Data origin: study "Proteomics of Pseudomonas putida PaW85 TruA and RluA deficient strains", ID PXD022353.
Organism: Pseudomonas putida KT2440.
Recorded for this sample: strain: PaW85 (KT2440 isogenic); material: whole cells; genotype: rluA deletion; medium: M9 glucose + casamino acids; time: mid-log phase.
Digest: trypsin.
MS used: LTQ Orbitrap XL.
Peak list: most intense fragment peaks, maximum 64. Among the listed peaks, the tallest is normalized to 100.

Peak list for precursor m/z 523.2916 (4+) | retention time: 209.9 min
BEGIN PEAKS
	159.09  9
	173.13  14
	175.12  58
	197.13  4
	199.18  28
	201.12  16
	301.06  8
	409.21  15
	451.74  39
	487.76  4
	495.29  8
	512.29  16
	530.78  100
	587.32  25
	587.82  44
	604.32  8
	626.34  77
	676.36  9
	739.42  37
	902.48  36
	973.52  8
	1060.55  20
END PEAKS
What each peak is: 530.78 y9++ | 626.34 y5 | 175.12 y1 | 451.74 y7++ | 739.42 y6 | 902.48 y7 | 587.32 y10++ | 1060.55 y9 | 201.12 internal LS | 512.29 y4 | 173.13 internal LS-CO | 676.36 b6 | 495.29 b5-H2O | 973.52 y8
Putative peptide: EKLAAYQLLSAYINHSIR
Conf.: very strong, 99%
Modifications: none
Formula: C95H152N26O27
Calculated mass: 2089.1320 Da
Bonds covered: 9 of 17
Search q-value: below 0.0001
Taxon: Pseudomonas putida